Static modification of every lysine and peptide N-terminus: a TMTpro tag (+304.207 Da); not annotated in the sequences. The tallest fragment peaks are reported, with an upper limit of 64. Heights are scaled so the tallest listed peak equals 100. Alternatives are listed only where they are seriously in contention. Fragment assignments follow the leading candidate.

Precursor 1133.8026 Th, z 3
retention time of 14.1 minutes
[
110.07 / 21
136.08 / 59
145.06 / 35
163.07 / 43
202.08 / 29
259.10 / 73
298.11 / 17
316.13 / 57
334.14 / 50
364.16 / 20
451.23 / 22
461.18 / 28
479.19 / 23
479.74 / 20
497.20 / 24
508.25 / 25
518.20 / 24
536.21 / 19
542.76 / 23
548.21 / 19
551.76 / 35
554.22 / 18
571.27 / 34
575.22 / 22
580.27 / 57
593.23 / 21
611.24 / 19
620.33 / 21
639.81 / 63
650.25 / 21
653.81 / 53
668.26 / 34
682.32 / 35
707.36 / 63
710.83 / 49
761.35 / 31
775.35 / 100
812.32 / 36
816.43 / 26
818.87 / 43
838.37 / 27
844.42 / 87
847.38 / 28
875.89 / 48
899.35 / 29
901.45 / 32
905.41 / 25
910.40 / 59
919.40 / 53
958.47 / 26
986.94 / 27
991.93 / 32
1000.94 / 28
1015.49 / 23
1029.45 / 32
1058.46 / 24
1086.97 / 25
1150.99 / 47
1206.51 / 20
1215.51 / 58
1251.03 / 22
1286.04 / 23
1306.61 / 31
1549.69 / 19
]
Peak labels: 163.07: y2, 334.14: y5, 497.20: y6, 554.22: y7, 611.24: y8, 668.26: y9, 812.32: y11, 899.35: y12, 620.33: b5, 707.36: b6, 844.42: b7, 901.45: b8, 451.23: b8 2+, 958.47: b9, 479.74: b9 2+, 1015.49: b10, 508.25: b10 2+, 551.76: b11 2+, 580.27: b12 2+, 1306.61: b13, 653.81: b13 2+, 682.32: b14 2+, 710.83: b15 2+, 1549.69: b16, 775.35: b16 2+, 818.87: b17 2+, 847.38: b18 2+, 875.89: b19 2+, 919.40: b20 2+, 1000.94: b21 2+, 1029.45: b22 2+, 1150.99: b25 2+, 1215.51: b26 2+, 1251.03: b27 2+, 145.06: y2-H2O, 202.08: y3-H2O, 259.10: y4-H2O, 316.13: y5-H2O, 479.19: y6-H2O, 536.21: y7-H2O, 593.23: y8-H2O, 650.25: y9-H2O, 542.76: b11-H2O 2+, 571.27: b12-H2O 2+, 838.37: b18-H2O 2+, 910.40: b20-H2O 2+, 991.93: b21-H2O 2+, 1206.51: b26-H2O 2+, 816.43: a7, 110.07: Imm-H, 136.08: Imm-Y
Interpretation: GGSGGSHGGGSGFGGESGGSYGGGEEASGSGGGYGGGSG
How sure: 99%
Modifications: only the fixed ones; Formula: C129[13C]7H196N42[15N]2O59; Mass error: -0.1 ppm; Share of listed intensity explained: 84%; Bond coverage: 28 of 38; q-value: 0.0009; Protein match: Keratin, type I cytoskeletal 9 (KRT9, P35527); Position in protein: 580-618; Species: Homo sapiens; Observed mass: 3398.386 Da; Cleavage: one end was not made by the enzyme; Residues whose order the peaks leave open: G1-G5, G23-E25, G29-S30, S38-G39

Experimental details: Organism: Mus musculus. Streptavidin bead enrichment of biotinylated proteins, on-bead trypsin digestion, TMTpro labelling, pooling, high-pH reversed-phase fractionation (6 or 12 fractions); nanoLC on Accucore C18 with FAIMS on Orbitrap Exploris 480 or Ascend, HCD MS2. Sample conditions: extract: streptavidin-enriched biotinylated proteins; fraction: fraction 2. The protease used was trypsin. Ions fragmented via HCD.